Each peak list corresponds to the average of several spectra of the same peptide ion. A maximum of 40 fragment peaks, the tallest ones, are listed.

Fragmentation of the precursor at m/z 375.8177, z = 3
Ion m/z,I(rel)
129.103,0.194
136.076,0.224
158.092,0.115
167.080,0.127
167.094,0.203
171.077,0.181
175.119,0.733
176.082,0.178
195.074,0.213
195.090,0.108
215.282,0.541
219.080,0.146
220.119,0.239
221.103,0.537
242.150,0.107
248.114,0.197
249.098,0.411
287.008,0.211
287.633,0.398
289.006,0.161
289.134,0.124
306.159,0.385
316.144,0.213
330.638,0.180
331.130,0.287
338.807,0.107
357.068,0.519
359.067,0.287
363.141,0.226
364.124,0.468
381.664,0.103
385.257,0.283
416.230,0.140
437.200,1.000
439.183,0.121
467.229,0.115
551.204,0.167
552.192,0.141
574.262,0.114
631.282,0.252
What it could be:
* Q[-17.0265]HDMGHMMR	99%
PTMs: cyclisation to pyroglutamate on Q1
Matched intensity: 53%
Cleavages seen: 8 of 8
Marked peaks: 175.119 [y1] | 306.159 [y2] | 437.200 [y3] | 574.262 [y4] | 287.633 [y4^2] | 631.282 [y5] | 316.144 [y5^2] | 381.664 [y6^2] | 439.183 [y7^2] | 338.807 [y8^3] | 249.098 [b2] | 364.124 [b3] | 552.192 [b5] | 158.092 [y1-NH3] | 289.134 [y2-NH3] | 221.103 [a2] | 167.094 [internal GH-CO] | 195.090 [internal GH]

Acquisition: In terms of species, the sample is from Escherichia coli. Ion dissociation was performed by HCD.